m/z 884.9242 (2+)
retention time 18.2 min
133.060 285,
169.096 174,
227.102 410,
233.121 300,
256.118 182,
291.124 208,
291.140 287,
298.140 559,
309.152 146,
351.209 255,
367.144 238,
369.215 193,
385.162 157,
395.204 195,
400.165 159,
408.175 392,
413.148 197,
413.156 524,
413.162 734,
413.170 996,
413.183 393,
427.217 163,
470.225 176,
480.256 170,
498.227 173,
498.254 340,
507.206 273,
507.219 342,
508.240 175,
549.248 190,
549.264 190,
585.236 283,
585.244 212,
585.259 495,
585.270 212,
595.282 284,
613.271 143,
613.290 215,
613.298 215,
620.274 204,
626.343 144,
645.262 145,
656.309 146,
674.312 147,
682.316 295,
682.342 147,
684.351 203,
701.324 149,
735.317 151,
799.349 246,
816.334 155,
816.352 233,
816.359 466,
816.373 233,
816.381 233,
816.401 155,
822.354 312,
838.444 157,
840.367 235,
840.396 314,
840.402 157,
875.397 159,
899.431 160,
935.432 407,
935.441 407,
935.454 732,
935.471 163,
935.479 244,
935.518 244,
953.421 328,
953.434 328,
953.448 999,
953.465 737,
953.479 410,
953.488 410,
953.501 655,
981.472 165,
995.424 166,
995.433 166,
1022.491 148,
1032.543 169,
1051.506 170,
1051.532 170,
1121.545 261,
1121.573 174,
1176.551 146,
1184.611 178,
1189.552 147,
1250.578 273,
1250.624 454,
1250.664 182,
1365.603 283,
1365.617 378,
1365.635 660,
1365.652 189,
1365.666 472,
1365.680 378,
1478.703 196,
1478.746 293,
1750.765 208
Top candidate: SPSSPEPASLPAEDISAN
Confidence: firm
Other contenders: nothing close
PTMs: none | Formula: C74H117N19O31 | Calculated mass: 1767.8163 Da | Mass error: +9.9 ppm | Cleavages seen: 9 of 17 | Measured neutral mass: 1767.834 Da
Fragment annotation:
  953.465 b10
  935.441 b10-H2O
  1365.617 b14
  822.354 b9-H2O
  682.316 b7
  133.060 y1
  1250.578 b13
  1121.545 b12
  799.349 y8-NH3
  840.367 b9
  816.373 y8
  585.244 b6
  291.124 y3
  1478.703 b15
  1184.611 y12
  735.317 b8-H2O
  701.324 y7-H2O

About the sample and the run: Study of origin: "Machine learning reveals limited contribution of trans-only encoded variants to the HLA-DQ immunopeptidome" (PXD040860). The sample under study is from Homo sapiens. Experimental condition: run type: fraction series; strain: IHW09093; material: HLA-homozygous B lymphoblastoid cells; medium: RPMI with 15% fetal bovine serum and sodium pyruvate; extract: HLA-DQ-bound peptides (SPVL3 antibody affinity eluate); fraction: RP-HPLC fraction 19. Measurement was carried out with no protease digestion. Note that the instrument was TripleTOF 5600.